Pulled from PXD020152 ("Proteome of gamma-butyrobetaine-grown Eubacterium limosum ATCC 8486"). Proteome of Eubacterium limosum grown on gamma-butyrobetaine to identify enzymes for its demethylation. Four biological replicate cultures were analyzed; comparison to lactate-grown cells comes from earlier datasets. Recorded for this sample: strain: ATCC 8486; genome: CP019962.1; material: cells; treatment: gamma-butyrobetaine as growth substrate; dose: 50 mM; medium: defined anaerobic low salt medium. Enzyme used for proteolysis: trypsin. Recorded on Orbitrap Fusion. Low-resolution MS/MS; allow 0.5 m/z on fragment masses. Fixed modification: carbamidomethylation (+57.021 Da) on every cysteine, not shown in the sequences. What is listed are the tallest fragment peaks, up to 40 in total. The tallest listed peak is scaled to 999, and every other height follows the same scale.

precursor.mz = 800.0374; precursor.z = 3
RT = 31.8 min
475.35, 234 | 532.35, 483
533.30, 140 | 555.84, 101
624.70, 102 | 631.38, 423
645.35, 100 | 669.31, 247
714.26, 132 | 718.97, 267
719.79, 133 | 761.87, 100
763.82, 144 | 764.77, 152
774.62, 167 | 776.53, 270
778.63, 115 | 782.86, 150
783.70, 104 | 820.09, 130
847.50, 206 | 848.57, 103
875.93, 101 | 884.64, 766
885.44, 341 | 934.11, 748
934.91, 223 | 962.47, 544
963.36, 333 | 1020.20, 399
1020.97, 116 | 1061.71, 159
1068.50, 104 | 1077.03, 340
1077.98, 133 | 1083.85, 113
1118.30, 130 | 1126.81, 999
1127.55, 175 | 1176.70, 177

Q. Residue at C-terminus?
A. Lysine (K).

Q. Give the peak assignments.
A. y4 at 475.35 | y5 at 532.35 | y5 iso1 at 533.30 | y6 at 631.38 | y12^2 at 645.35 | b11^2 at 669.31 | b6 at 714.26 | b12^2 at 718.97 | b13^2 at 776.53 | b14^2 at 820.09 | y8 at 847.50 | y8 iso1 at 848.57 | b15^2 at 884.64 | b16^2 at 934.11 | y9 at 962.47 | y9 iso1 at 963.36 | b18^2 at 1020.20 | y10 at 1061.71 | b19^2 at 1077.03 | b20^2 at 1126.81 | y11 at 1176.70

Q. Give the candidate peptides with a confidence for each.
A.
1. NRGEWAYTMIDVDSEVGDNVK [confident, 99%]

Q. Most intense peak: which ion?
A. The m/z 1126.81 peak is b20^2, meaning the first 20 residues (NRGEWAYTMIDVDSEVGDNV), charge 2+.

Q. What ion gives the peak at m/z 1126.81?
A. You are looking at b20^2 at m/z 1126.81, which corresponds to the first 20 residues (NRGEWAYTMIDVDSEVGDNV), charge 2+.

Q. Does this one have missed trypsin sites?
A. The enzyme failed to cut after R2, giving a count of 1.